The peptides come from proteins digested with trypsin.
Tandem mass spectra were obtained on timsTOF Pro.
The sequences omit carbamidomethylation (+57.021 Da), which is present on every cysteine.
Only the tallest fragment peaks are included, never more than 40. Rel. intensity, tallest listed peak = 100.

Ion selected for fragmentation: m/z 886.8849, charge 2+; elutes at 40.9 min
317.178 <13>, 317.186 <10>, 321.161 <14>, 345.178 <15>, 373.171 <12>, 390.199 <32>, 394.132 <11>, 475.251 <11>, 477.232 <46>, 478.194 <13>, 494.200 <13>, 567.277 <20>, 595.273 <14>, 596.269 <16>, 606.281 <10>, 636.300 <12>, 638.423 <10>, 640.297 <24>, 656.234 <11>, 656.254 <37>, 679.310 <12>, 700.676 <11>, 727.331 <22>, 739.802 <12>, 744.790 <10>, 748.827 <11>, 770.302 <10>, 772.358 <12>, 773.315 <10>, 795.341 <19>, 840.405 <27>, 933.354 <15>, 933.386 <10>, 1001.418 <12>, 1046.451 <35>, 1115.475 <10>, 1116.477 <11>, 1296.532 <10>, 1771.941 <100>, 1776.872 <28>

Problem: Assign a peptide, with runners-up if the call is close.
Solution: VDYDYNYLSYSTGVN, 0.99

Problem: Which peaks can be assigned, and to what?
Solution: 390.199 is y4; 477.232 is y5 +S; 640.297 is y6 +Y; 727.331 is y7 +S; 840.405 is y8 +L; 656.254 is b5; 770.302 is b6 +N; 933.354 is b7 +Y; 1046.451 is b8 +L; 1296.532 is b10 +SY; 373.171 is y4-NH3; 1115.475 is b9-H2O; 345.178 is int(STGV); 1116.477 is b9-H2O isotope

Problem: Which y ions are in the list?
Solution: y4, y5, y6, y7 and y8.

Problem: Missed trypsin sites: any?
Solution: No, none.